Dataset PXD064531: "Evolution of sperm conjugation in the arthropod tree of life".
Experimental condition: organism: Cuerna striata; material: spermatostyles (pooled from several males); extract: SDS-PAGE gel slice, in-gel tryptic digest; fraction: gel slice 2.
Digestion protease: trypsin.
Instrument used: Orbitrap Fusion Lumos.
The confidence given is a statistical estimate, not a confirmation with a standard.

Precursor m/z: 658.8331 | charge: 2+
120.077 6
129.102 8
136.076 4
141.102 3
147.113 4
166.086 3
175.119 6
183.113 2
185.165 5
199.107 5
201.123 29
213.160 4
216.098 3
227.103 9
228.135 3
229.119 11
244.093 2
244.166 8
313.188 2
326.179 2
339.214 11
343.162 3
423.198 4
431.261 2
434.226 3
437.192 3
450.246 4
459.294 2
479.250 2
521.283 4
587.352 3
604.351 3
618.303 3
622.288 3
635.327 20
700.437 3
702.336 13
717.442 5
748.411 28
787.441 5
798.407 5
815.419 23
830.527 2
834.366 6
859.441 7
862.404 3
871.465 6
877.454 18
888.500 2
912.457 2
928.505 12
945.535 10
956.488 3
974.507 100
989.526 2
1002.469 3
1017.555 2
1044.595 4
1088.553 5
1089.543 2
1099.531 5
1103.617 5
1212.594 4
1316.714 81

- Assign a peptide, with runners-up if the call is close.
  DLNPEINAFQR - 0.99

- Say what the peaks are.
  175.119 → y1
450.246 → y3
521.283 → y4
635.327 → y5
748.411 → y6
877.454 → y7
974.507 → y8
1088.553 → y9
229.119 → b2
343.162 → b3
618.303 → y5-NH3
859.441 → y7-H2O
956.488 → y8-H2O
201.123 → a2
199.107 → internal-PE-CO
227.103 → internal-PE
228.135 → internal-LN
Likely co-fragmented peptide: KGFIGPGVDVPAPDMGTGEK (3+, m/z 658.00): y1 147.113, y4 434.226, y6 622.288, y8 834.366, b9 871.465